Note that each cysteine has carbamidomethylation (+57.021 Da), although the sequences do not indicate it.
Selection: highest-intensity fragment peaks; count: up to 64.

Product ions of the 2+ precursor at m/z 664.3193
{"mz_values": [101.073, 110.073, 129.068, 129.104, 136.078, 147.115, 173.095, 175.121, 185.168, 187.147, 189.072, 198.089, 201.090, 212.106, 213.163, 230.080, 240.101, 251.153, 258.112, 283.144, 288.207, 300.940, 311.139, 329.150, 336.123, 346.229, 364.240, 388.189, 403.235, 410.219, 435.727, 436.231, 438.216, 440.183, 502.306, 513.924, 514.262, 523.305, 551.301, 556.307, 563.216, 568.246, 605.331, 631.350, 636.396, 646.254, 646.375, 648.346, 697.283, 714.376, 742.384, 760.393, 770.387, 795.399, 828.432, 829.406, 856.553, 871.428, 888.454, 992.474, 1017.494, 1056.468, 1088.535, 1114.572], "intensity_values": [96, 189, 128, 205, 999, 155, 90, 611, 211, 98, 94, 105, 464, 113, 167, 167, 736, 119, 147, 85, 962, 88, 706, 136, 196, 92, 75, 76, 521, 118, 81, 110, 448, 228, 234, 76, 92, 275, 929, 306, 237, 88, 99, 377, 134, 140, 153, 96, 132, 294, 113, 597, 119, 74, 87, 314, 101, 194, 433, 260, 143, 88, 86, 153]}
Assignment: (-17.03)-QQAEQEEVDIR (confidence 0.99)
Precursor mass error: +14.2 ppm
Explained intensity: 48%
Bond coverage: 9 of 10
Annotated peaks:
m/z 288.207: y2
m/z 240.101: b2
m/z 311.139: b3
m/z 175.121: y1
m/z 760.393: y6
m/z 403.235: y3
m/z 201.090: int(AE)
m/z 888.454: y7
m/z 631.350: y5
m/z 502.306: y4
m/z 440.183: b4
m/z 871.428: y7-NH3
m/z 258.112: int(EQ)
m/z 1017.494: y8
m/z 329.150: int(QAE)
m/z 697.283: b6
m/z 212.106: a2
m/z 742.384: y6-H2O
m/z 101.073: Imm-Q
m/z 173.095: int(AE-CO)
m/z 568.246: b5
m/z 1088.535: y9
m/z 283.144: a3
m/z 435.727: y7-H2O 2+

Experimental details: The sample: material: bacterial cells; medium: meat simulation medium; time: exponential growth phase. Protease: trypsin. The instrument was Q Exactive HF-X, and the fragmentation method was HCD.